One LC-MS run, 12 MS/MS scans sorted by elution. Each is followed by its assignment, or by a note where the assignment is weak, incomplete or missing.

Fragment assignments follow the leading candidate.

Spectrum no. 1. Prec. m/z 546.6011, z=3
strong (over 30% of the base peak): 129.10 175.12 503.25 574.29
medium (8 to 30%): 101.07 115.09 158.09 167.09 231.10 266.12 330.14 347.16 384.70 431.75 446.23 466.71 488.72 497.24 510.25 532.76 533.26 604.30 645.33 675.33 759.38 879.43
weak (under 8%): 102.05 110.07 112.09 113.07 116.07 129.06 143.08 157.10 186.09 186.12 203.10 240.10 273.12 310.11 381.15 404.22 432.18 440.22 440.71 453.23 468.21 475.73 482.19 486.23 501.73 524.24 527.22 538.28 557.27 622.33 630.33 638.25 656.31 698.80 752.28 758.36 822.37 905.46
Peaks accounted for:
ion	m/z
y(1)	175.12
y(3)	347.16
y(4)	446.23
y(5)	503.25
y(6)	574.29
y(7)	645.33
y(8)	759.38
y(13)++	698.80
b(5)	622.33
b(7)	879.43
b(7)++	440.22
b(8)++	497.24
b(9)++	532.76
y(1)-NH3	158.09
y(2)-NH3	273.12
y(3)-NH3	330.14
y(5)-NH3	486.23
y(6)-NH3	557.27
b(8)-NH3++	488.72
b(9)-NH3++	524.24
internal-AA-CO	115.09
internal-AG	129.06
internal-GV-CO	129.10
internal-AA	143.08
internal-GV	157.10
internal-NA	186.09
internal-AH[Carbamidomethyl]	266.12
internal-H[Carbamidomethyl]D	310.11
internal-AH[Carbamidomethyl]D	381.15
immonium Q	101.07
immonium E	102.05
immonium H	110.07
immonium R-NH3	112.09
b(9)++ isotope	533.26
First choice: LKAH[Carbamidomethyl]DEQNAAGVGDR
Match confidence: 50%
Runners-up: [Carbamidomethyl]-LKAHDEQNAAGVGDR (prob. 15%); LKAHD[Carbamidomethyl]EQNAAGVGDR (prob. 5%); LK[Carbamidomethyl]AHDEQNAAGVGDR (prob. 5%); anything else (prob. 25%)

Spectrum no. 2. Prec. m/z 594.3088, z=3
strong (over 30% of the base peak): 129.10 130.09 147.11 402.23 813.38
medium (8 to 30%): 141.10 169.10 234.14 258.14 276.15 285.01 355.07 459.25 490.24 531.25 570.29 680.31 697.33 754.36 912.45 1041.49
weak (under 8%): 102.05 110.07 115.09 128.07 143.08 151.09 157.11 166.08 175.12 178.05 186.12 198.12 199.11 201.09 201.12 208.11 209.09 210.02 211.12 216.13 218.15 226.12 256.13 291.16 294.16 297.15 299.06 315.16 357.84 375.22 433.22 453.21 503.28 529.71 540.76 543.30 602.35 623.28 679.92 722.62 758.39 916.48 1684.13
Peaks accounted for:
ion	m/z
y(1)	147.11
y(2)	234.14
y(4)	402.23
y(5)	503.28
y(6)	602.35
b(2)	294.16
b(5)	623.28
b(6)	680.31
b(7)++	433.22
b(8)++	490.24
b(9)++	540.76
y(1)-H2O	129.10
y(1)-NH3	130.09
y(2)-H2O	216.13
b(2)-H2O	276.15
internal-PAS	256.13
internal-NTV-H2O	297.15
internal-NTV	315.16
immonium E	102.05
immonium H	110.07
First choice: RHEAEGK[Carbamidomethyl]NTVVTPASK
Match confidence: 75%
Runners-up: anything else (prob. 25%)

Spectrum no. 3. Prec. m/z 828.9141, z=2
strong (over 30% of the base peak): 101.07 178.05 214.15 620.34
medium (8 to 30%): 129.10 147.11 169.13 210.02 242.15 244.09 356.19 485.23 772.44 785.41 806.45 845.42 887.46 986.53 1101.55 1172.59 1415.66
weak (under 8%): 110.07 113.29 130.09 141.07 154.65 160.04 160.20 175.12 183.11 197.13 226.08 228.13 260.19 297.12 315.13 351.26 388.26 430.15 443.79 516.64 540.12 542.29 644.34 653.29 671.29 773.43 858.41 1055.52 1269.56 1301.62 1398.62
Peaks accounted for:
ion	m/z
y(1)	147.11
y(2)	260.19
y(4)	388.26
y(7)	772.44
y(8)	887.46
y(9)	986.53
y(10)	1101.55
y(11)	1172.59
y(12)	1301.62
y(13)	1415.66
b(2)	242.15
b(3)	356.19
b(4)	485.23
b(6)	671.29
b(11)	1269.56
y(1)-H2O	129.10
y(1)-NH3	130.09
y(10)-H2O++	542.29
b(6)-H2O	653.29
a(1)	101.07
a(2)	214.15
internal-NE-H2O	226.08
internal-LN	228.13
internal-NE	244.09
internal-NEA-H2O	297.12
internal-NEA	315.13
internal-NEAD	430.15
First choice: [Carbamidomethyl]-ALNEADVDNNRGALK
Match confidence: 70%
Runners-up: anything else (prob. 30%)

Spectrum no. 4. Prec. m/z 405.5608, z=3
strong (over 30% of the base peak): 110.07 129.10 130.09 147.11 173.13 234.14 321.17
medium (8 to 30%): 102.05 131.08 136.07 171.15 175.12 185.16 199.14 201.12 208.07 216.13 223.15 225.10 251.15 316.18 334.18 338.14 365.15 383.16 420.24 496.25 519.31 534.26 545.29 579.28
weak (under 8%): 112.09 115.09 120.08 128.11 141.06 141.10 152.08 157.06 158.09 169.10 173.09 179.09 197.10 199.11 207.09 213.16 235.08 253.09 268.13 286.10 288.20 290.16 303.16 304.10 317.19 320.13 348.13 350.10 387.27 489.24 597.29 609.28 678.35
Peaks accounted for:
ion	m/z
y(1)	147.11
y(2)	234.14
y(3)	321.17
y(4)	420.24
y(5)	519.31
b(3)	383.16
b(4)	496.25
b(5)	597.29
y(1)-H2O	129.10
y(1)-NH3	130.09
y(2)-H2O	216.13
y(3)-H2O	303.16
b(3)-H2O	365.15
b(5)-H2O	579.28
b(6)-H2O	678.35
a(1)	131.08
internal-VV-CO	171.15
internal-TV-CO	173.13
internal-SH-CO	197.10
internal-VV	199.14
internal-TV	201.12
internal-SH-H2O	207.09
internal-HI-CO	223.15
internal-SH	225.10
internal-HI	251.15
immonium H	110.07
First choice: [Carbamidomethyl]-TSHITVVVSSK
Match confidence: 55%
Runners-up: TSH[Carbamidomethyl]ITVVVSSK (prob. 20%); anything else (prob. 25%)

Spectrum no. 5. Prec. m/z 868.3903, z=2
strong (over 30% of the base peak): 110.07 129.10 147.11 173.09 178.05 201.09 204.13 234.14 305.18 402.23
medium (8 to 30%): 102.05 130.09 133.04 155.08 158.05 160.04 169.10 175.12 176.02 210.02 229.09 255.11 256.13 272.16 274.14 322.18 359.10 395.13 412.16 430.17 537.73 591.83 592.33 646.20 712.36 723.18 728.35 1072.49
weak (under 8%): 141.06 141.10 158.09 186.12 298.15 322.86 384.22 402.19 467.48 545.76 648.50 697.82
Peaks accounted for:
ion	m/z
y(1)	147.11
y(2)	234.14
y(3)	305.18
y(4)	402.23
y(10)	1072.49
b(1)	158.05
b(2)	229.09
b(4)	430.17
y(1)-H2O	129.10
y(1)-NH3	130.09
y(4)-H2O	384.22
y(8)-NH3++	402.19
b(4)-H2O	412.16
internal-PAS	256.13
immonium H	110.07
First choice: [Carbamyl]-NANSAYHDSVTMPASK
Match confidence: 90%
Mods: carbamylation on the N-terminus; Molecular formula: C71H110N22O27S

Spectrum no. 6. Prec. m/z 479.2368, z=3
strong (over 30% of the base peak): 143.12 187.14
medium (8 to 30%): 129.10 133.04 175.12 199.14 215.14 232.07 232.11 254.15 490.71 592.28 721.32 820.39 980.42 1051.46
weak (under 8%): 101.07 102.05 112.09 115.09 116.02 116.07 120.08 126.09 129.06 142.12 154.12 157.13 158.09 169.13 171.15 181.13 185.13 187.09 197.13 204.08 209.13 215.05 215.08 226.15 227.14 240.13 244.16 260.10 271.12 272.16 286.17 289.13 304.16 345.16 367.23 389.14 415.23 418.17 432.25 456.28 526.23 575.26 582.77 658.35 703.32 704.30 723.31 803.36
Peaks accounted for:
ion	m/z
y(1)	175.12
y(2)	304.16
y(3)	432.25
y(4)	592.28
y(5)	721.32
y(6)	820.39
y(7)	980.42
y(7)++	490.71
y(8)	1051.46
y(8)++	526.23
y(9)++	582.77
b(2)	272.16
b(4)	456.28
y(1)-NH3	158.09
y(3)-NH3	415.23
y(4)-NH3	575.26
y(5)-H2O	703.32
y(5)-NH3	704.30
y(6)-NH3	803.36
b(2)-H2O	254.15
b(3)-H2O	367.23
a(1)	143.12
a(2)	244.16
internal-LA-CO	157.13
internal-LA	185.13
internal-TL-CO	187.14
internal-TL-H2O	197.13
internal-AC[Carbamidomethyl]-CO	204.08
internal-TL	215.14
internal-AC[Carbamidomethyl]	232.07
internal-C[Carbamidomethyl]V-CO	232.11
internal-C[Carbamidomethyl]V	260.10
internal-TLA	286.17
internal-C[Carbamidomethyl]K	289.13
internal-LAC[Carbamidomethyl]	345.16
internal-C[Carbamidomethyl]VE	389.14
internal-EC[Carbamidomethyl]K	418.17
immonium E	102.05
immonium R-NH3	112.09
immonium C(cam)	133.04
First choice: [Carbamidomethyl]-ITLAC[Carbamidomethyl]VEC[Carbamidomethyl]KER
Match confidence: 75%
Runners-up: anything else (prob. 25%)

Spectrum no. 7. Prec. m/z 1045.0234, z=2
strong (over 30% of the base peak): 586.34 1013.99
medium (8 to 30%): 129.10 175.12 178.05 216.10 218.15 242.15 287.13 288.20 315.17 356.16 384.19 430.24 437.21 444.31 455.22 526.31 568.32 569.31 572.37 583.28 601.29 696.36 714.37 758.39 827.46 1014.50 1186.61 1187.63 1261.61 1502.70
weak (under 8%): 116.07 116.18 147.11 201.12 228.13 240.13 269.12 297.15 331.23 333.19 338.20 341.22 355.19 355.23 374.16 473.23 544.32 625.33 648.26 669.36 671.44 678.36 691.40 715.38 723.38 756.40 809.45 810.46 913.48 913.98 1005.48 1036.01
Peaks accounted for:
ion	m/z
y(1)	175.12
y(3)	333.19
y(5)	586.34
y(7)	758.39
y(14)++	756.40
y(17)++	913.48
b(6)	648.26
b(14)	1502.70
y(5)-H2O	568.32
y(5)-NH3	569.31
prec-NH3++	1036.01
internal-AAV	242.15
internal-AAVI	355.23
y(17)++ isotope	913.98
First choice: FDENAAVILKNDGDPRGTR selected as M+1
Match confidence: 90%
Mods: none; Molecular formula: C88H142N28O31

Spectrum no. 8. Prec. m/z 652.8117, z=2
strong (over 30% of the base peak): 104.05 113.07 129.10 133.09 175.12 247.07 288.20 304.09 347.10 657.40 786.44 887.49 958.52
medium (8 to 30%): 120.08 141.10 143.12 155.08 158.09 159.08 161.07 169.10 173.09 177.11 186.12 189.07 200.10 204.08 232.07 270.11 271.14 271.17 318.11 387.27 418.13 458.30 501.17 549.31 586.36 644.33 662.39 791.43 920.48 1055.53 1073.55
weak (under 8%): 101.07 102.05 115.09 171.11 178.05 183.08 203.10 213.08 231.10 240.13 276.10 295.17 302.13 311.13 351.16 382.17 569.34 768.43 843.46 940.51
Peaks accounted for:
ion	m/z
y(1)	175.12
y(2)	288.20
y(3)	387.27
y(4)	458.30
y(5)	586.36
y(6)	657.40
y(7)	786.44
y(8)	887.49
y(9)	958.52
y(10)	1073.55
b(2)	232.07
b(3)	347.10
b(4)	418.13
y(1)-NH3	158.09
y(2)-NH3	271.17
y(5)-NH3	569.34
y(7)-H2O	768.43
y(9)-H2O	940.51
y(10)-H2O	1055.53
b(5)-H2O	501.17
a(2)	204.08
internal-AV-CO	143.12
internal-AT-H2O	155.08
internal-AV	171.11
internal-AT	173.09
internal-AQ	200.10
internal-TE-CO	203.10
internal-TE-H2O	213.08
internal-TE	231.10
internal-MD	247.07
internal-AQA	271.14
internal-ATE	302.13
internal-MDA	318.11
immonium Q	101.07
immonium E	102.05
immonium M	104.05
First choice: [Carbamyl]-GMDATEAQAVLR
Match confidence: 85%
Runners-up: anything else (prob. 15%)
Mods: carbamylation on the N-terminus; Molecular formula: C52H89N17O20S

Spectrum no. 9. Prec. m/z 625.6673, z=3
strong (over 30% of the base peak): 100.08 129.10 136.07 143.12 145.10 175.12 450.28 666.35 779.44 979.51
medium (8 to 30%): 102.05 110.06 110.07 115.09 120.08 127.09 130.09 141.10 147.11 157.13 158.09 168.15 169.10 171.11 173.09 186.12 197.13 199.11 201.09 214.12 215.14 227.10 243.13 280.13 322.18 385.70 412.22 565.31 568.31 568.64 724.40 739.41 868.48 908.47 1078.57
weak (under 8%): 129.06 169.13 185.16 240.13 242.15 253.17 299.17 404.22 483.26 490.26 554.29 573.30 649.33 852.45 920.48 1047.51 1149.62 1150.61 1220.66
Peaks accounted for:
ion	m/z
y(1)	175.12
y(2)	322.18
y(3)	450.28
y(4)	565.31
y(5)	666.35
y(6)	779.44
y(7)	908.47
y(8)	979.51
y(8)++	490.26
y(10)	1149.62
y(11)	1220.66
b(1)	129.06
y(1)-NH3	158.09
y(5)-NH3	649.33
a(3)	299.17
internal-AAA	214.12
internal-AAV	242.15
internal-PEKAAA	568.31
immonium E	102.05
immonium F	120.08
First choice: [Carbamidomethyl]-ATPEKAAAVAELTDKFR
Match confidence: 55%
Runners-up: ATPEK[Carbamidomethyl]AAAVAELTDKFR (prob. 15%); anything else (prob. 30%)

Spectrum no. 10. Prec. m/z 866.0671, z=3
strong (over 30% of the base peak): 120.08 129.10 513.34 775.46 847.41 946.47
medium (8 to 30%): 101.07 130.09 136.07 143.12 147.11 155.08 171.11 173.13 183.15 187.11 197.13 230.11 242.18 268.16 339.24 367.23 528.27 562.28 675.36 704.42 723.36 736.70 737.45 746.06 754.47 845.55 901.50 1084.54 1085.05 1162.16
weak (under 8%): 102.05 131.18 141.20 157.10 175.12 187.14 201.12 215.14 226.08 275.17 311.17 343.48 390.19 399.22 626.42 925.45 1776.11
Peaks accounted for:
ion	m/z
y(1)	147.11
y(3)	275.17
y(4)	390.19
y(6)	562.28
y(7)	675.36
y(9)	847.41
y(10)	946.47
b(2)	171.11
y(1)-H2O	129.10
y(1)-NH3	130.09
y(2)-NH3	187.11
a(2)	143.12
immonium Q	101.07
immonium E	102.05
immonium Y	136.07
First choice: GLTQYDEDENGNLTVVGDLATDAGK selected as M+1
Match confidence: 40%
Runners-up: GLTQYDEDEN[Deamidated]GNLTVVGDLATDAGK (prob. 40%); GLTQYDEDENGN[Deamidated]LTVVGDLATDAGK (prob. 10%)

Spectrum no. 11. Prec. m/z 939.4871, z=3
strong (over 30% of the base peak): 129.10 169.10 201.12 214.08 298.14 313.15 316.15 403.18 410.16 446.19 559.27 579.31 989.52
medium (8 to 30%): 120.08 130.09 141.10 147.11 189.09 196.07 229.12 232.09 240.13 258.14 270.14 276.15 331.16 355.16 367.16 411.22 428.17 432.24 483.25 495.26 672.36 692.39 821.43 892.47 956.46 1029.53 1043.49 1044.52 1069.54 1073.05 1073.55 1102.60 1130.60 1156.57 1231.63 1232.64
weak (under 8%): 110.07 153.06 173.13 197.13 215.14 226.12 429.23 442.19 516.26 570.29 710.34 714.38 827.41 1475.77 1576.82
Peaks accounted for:
ion	m/z
y(1)	147.11
y(2)	276.15
y(4)	432.24
y(5)	579.31
y(6)	692.39
y(7)	821.43
y(7)++	411.22
y(8)	892.47
y(9)	989.52
y(9)++	495.26
y(10)	1102.60
y(11)	1231.63
y(20)++	1029.53
y(21)++	1073.05
b(2)	232.09
b(3)	331.16
b(4)	446.19
b(5)	559.27
b(6)	672.36
y(1)-H2O	129.10
y(1)-NH3	130.09
y(2)-H2O	258.14
b(2)-H2O	214.08
b(3)-H2O	313.15
b(4)-H2O	428.17
internal-PA-CO	141.10
internal-PA	169.10
internal-TV-CO	173.13
internal-TV	201.12
internal-PAG	226.12
internal-DI	229.12
internal-PAE	298.14
internal-TVD	316.15
internal-PAGE	355.16
internal-TVDI	429.23
internal-PAGEK	483.25
immonium F	120.08
y(21)++ isotope	1073.55
y(11) isotope	1232.64
First choice: [Carbamyl]-STVDILSPAGEKTGSVELPAEIFGVEK
Match confidence: 90%
Mods: carbamylation on the N-terminus; Molecular formula: C124H202N30O44

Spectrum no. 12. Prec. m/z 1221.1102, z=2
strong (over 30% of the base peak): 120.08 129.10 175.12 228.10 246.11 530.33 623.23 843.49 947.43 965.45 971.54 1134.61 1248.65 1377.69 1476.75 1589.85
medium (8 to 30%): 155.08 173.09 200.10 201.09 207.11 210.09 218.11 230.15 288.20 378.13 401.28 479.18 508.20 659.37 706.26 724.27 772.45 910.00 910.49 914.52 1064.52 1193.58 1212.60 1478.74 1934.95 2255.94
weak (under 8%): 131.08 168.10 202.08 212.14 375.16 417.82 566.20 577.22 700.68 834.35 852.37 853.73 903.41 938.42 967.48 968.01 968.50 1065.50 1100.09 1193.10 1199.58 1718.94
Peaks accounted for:
ion	m/z
y(1)	175.12
y(2)	288.20
y(3)	401.28
y(4)	530.33
y(5)	659.37
y(6)	772.45
y(7)	843.49
y(8)	914.52
y(9)	971.54
y(10)	1134.61
y(11)	1248.65
y(12)	1377.69
y(13)	1476.75
y(14)	1589.85
y(16)++	910.00
b(2)	246.11
b(4)	508.20
b(5)	623.23
b(6)	724.27
b(7)	852.37
b(8)	965.45
b(9)	1064.52
b(2)-H2O	228.10
b(3)-H2O	375.16
b(6)-H2O	706.26
b(7)-H2O	834.35
b(8)-H2O	947.43
a(1)	131.08
a(2)	218.11
prec-NH3++	1212.60
internal-GAA	200.10
internal-TK	230.15
internal-FDD	378.13
internal-FDDT	479.18
immonium F	120.08
First choice: [Carbamidomethyl]-TSFDDTKLVENYGAALEEILR
Match confidence: 75%
Runners-up: anything else (prob. 25%)

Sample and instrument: Organism: Streptomyces coelicolor A3(2). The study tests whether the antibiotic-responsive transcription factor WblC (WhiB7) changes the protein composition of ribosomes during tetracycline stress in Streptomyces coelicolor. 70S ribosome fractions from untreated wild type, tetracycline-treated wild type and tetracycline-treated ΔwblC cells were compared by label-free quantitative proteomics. YEME cultures treated with 0.25 µg/ml tetracycline for 2 h; 70S ribosomes purified by sucrose gradient, urea denatured, reduced, alkylated, trypsin digested, C18 cleaned; nanoLC C18 100 min gradient, Q Exactive HCD, label-free quantification in MaxQuant. Recorded for this sample: strain: A3(2); material: 70S ribosome fraction; genotype: wblC deletion mutant; treatment: tetracycline; dose: 0.25 µg/ml; time: 2 h. Proteins were cut into peptides with trypsin. The mass spectrometer used was Q Exactive, with HCD as the fragmentation method.